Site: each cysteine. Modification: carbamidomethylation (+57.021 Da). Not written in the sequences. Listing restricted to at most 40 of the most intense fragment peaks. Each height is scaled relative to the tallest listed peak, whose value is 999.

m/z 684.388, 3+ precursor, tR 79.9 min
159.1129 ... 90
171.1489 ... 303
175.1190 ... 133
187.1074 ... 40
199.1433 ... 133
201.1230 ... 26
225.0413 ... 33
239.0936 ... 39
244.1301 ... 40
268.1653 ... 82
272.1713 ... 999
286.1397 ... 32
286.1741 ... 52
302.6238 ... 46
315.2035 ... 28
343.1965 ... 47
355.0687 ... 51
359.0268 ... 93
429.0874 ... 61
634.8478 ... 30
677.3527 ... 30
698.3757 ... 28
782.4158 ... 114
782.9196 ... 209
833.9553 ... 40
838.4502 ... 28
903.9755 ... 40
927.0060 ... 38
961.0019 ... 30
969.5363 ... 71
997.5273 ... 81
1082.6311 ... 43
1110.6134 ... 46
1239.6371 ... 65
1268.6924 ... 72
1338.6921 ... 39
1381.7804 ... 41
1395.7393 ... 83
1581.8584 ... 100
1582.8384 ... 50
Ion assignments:
int(VS-CO)	159.1129
a2	171.1489
y1	175.1190
int(VS)	187.1074
b2	199.1433
int(KD)	244.1301
b3-H2O	268.1653
y2	272.1713
int(GVE)	286.1397
b3	286.1741
int(VKD)	343.1965
y11^2+	634.8478
y15^2+	833.9553
y7-H2O	838.4502
y17^2+	927.0060
b10	969.5363
y9	1082.6311
y11	1268.6924
y12	1381.7804
Candidate peptides:
#1 VVSVGVELGEILQNVKDPR [0.90]
Modified residues: none
Elemental formula: C90H155N25O29
Theoretical neutral mass: 2050.1423 Da
Explained intensity: 64%
Backbone bonds with an ion: 8 of 18
Species: Aspergillus brasiliensis
Precursor neutral mass: 2050.142 Da
Order not fixed by the main ion series: G5-E7, G9-E10, I11-D17

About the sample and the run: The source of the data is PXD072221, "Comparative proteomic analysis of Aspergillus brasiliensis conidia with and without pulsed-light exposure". Origin (species): Aspergillus brasiliensis CBS 101740. Experimental condition: strain: CBS 101740; material: conidia; treatment: untreated control; dose: 0 J/cm2. Proteolysis: trypsin. The spectra were recorded on Q Exactive HF.